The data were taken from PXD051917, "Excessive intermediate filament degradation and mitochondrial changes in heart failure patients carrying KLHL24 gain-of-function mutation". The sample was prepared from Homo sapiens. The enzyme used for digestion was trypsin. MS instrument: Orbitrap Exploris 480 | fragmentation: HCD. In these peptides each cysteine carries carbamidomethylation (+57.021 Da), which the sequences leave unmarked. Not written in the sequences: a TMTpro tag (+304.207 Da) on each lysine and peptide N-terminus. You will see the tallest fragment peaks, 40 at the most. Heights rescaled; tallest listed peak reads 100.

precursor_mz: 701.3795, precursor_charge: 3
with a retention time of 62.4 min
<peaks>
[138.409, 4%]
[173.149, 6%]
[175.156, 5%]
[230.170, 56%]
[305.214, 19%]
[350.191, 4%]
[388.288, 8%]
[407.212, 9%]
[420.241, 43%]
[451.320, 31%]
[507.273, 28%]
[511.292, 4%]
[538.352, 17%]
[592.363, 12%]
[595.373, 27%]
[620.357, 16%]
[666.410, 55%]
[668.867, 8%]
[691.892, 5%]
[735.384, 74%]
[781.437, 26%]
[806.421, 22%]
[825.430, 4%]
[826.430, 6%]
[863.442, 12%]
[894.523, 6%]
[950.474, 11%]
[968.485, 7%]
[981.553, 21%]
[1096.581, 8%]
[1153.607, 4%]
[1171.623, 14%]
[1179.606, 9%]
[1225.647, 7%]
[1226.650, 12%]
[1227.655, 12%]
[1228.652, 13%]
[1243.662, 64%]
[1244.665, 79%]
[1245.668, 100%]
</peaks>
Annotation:
y1: 451.320
y2: 538.352
y5++: 420.241
y3-NH3: 592.363
y13-H2O++: 826.430
whole tag: 305.214
Candidates, best first:
- QDTTSIQQGETASK (low, 60%)
- M[Oxidation]EEISLANLDTNK (very low, 5%)